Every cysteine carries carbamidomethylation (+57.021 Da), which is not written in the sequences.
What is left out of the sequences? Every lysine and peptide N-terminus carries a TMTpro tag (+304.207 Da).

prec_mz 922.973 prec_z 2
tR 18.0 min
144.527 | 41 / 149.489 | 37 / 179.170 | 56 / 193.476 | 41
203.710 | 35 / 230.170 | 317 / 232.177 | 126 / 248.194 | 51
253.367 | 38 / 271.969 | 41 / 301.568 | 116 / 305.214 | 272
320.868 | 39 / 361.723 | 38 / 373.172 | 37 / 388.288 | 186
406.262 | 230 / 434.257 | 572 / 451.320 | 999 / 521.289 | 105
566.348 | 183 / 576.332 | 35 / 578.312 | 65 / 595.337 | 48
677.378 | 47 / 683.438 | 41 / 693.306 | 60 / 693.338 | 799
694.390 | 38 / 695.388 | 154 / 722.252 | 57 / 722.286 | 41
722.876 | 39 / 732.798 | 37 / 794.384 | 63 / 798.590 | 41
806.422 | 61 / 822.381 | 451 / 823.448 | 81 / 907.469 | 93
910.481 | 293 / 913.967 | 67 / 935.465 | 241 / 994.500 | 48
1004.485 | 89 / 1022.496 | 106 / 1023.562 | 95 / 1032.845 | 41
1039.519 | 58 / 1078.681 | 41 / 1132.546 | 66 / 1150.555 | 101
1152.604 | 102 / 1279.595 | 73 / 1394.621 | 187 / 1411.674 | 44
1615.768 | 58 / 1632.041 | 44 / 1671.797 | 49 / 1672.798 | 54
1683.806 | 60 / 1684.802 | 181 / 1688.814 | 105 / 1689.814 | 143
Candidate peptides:
1. ESGDELSQEDK (very high, 99%)
Chemical formula: C64[13C]14H127N15[15N]4O31
Calculated monoisotopic mass: 1843.9296 Da
Share of listed intensity explained: 69%
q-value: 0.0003
Neutral mass: 1843.931 Da
Peaks accounted for:
whole tag	305.214
a_1	406.262
b_1	434.257
y_1	451.320
b_2	521.289
y_2	566.348
b_3	578.312
y_3-H2O	677.378
b_4	693.338
y_3	695.388
a_5	794.384
y_4-NH3	806.422
b_5	822.381
y_4	823.448
a_6	907.469
y_5	910.481
prec-H2O²⁺	913.967
b_6	935.465
a_7	994.500
b_7-H2O	1004.485
b_7	1022.496
y_6	1023.562
b_8-H2O	1132.546
b_8	1150.555
y_7	1152.604
b_9	1279.595
b_10	1394.621

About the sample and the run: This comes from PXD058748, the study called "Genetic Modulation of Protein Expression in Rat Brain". The sample derives from Rattus norvegicus. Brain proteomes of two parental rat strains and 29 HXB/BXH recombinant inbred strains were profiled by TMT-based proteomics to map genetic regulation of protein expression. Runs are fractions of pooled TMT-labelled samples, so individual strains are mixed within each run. Experimental condition: material: whole brain. Digestion was done with trypsin. Measured on Orbitrap Fusion (HCD).